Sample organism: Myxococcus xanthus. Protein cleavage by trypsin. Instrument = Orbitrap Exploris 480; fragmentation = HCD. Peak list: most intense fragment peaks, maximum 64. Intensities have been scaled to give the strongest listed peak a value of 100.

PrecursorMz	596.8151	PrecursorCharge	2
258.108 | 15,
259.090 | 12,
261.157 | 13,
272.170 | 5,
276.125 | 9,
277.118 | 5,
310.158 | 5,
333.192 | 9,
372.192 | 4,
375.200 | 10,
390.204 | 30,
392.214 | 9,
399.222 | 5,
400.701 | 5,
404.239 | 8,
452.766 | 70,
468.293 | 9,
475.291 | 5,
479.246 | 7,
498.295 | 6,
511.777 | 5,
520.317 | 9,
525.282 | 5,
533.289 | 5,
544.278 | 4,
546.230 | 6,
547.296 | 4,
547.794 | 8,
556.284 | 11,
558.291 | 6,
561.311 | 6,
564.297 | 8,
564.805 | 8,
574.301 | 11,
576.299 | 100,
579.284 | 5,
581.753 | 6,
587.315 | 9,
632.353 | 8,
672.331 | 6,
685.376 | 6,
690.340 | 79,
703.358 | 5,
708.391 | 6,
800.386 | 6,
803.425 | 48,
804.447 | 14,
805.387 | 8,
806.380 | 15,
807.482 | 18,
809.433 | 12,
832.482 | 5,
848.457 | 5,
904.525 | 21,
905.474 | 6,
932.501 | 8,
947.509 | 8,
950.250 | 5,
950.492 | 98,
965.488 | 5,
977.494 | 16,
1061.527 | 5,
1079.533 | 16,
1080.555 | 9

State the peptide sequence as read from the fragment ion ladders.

The neutral mass of the precursor (m/z 596.8151, 2+) is 1191.616 Da.

From the C-terminus, the y series, with water plus one proton (19.018) as its origin:
y 392.214: +373.196 = unidentified residues
y 479.246: +87.032 = S
y 576.299: +97.053 = P
y 690.340: +114.041 = N
y 803.425: +113.085 = L/I
y 950.492: +147.067 = F
y 1079.533: +129.041 = E
Delta mass, final y ion to intact peptide (MH+): 113.09 = L/I

Putting the steps together: LEFLNPS[373.196 Da]. This is not a full sequence. Read L as L or I.

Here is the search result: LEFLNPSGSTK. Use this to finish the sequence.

GSTK weighs 373.196, for the gap of 373.196.
Its calculated mass is 1191.614 Da, and the precursor gives 1191.616.

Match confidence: 99%
Fragment annotation: [(277.12, "int EF"), (372.19, "b3-H2O"), (375.20, "int FLN"), (390.20, "b3"), (392.21, "y4"), (479.25, "y5"), (558.29, "y6-H2O"), (576.30, "y6"), (672.33, "y7-H2O"), (690.34, "y7"), (803.43, "y8"), (950.49, "y9"), (1061.53, "y10-H2O"), (1079.53, "y10")]